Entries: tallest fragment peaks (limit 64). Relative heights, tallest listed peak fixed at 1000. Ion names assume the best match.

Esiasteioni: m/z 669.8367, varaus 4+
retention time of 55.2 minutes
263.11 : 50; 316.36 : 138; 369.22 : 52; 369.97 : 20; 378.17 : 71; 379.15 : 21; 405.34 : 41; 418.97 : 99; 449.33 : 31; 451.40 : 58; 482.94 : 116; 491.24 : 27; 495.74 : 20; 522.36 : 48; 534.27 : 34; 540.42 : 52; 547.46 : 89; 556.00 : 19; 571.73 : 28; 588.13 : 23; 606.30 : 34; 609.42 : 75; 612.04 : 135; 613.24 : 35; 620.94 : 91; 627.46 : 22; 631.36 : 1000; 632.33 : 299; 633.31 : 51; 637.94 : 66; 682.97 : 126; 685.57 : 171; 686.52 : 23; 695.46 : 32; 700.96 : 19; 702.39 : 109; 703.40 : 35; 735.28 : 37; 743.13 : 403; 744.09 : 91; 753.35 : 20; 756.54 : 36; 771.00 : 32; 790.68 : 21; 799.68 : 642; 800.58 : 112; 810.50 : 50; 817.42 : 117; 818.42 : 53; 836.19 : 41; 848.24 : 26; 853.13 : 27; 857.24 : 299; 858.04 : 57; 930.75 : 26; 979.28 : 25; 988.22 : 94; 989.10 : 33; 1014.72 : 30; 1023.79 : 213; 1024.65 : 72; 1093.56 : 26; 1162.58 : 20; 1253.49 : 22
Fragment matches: y5²⁺ at 316.36, y3 at 405.34, b2²⁺ at 418.97, y8²⁺ or b3²⁺ at 482.94, y4 at 534.27, y9²⁺ at 540.42, b4²⁺ at 547.46, b5²⁺ at 612.04, y5 at 631.36, y5 isotope at 632.33, b6²⁺ at 685.57, y6 at 702.39, y6 isotope at 703.40, b7²⁺ at 743.13, b8²⁺ at 799.68, y7 at 817.42, y7 isotope at 818.42, b9²⁺ or y14²⁺ at 857.24, b10²⁺ at 930.75, b11²⁺ at 988.22, b12²⁺ at 1023.79
Hits:
- [iTRAQ8plex]-K[iTRAQ8plex]VQEEFDIDM[Oxidation]DAPETER, probability 99%
Formula: C100[13C]14H182N28[15N]2O41S
Calculated mass: 2675.3210 Da
Precursor error: -1.2 ppm
Explained intensity: 70%
Bonds covered: 11 of 16
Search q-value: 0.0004
Source protein: Calmodulin regulator protein PCP4 (Pcp4, P63055)
Measured neutral mass: 2675.318 Da

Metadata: The sample was taken from Rattus rattus. Experimental condition: material: INS-1E insulinoma cells; strain: INS-1E. The proteins were cleaved with trypsin. MS instrument: LTQ Orbitrap Velos | fragmentation: CID. Fragment masses are of low resolution, good to about 0.5 m/z.